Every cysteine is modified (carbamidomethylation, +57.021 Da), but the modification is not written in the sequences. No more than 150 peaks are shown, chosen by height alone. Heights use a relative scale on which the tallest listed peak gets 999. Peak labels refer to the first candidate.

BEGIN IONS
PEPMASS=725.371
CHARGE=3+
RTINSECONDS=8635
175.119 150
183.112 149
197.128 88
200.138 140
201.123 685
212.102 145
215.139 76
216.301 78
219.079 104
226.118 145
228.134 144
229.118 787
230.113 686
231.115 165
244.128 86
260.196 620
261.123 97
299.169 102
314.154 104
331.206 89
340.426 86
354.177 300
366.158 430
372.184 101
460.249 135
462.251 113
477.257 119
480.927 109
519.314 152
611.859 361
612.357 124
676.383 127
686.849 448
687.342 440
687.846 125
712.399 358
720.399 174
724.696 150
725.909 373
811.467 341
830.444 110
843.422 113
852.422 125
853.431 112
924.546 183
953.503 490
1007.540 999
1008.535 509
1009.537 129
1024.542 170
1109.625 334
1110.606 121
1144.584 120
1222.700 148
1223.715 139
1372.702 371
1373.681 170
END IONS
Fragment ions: 260.196 (y2 +IK), 519.314 (y5 +TAS), 1007.540 (y9), 1144.584 (y10 +H), 1372.702 (y12 +PM), 686.849 (y12++), 852.422 (y15++ +MSL), 244.128 (b3 +AAT), 372.184 (b4 +Q), 201.123 (y4-NH3++), 843.422 (y15-H2O++), 226.118 (b3-H2O), 354.177 (b4-H2O), 366.158 (int. PMH), 1008.535 (y9 isotope), 1009.537 (y9 2nd isotope)
Leading candidate: AATQVMSLPMHPYLDTASIK 90%
Modified residues: none
Monoisotopic mass: 2173.0911 Da
Intensity explained: 39%
Bond coverage: 8 of 19
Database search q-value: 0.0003
Species: Pseudomonas aeruginosa
Neutral mass: 2173.091 Da
Order not fixed by the main ion series: A1-T3, M6-L8, P9-M10, P12-D15, T16-S18, I19-K20
Apparently also in the isolation window: VELGQIVHLSDLK, 2+, precursor 725.92. Ions: 229.118 (b2), 712.399 (y6), 811.467 (y7), 924.546 (y8), 1109.625 (y10)

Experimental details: Sample organism: Pseudomonas aeruginosa PAO1. Sample conditions: material: cells; medium: M9 minimal medium; time: 16 h (mid-log phase). For digestion, trypsin was used. These spectra were measured on Q Exactive.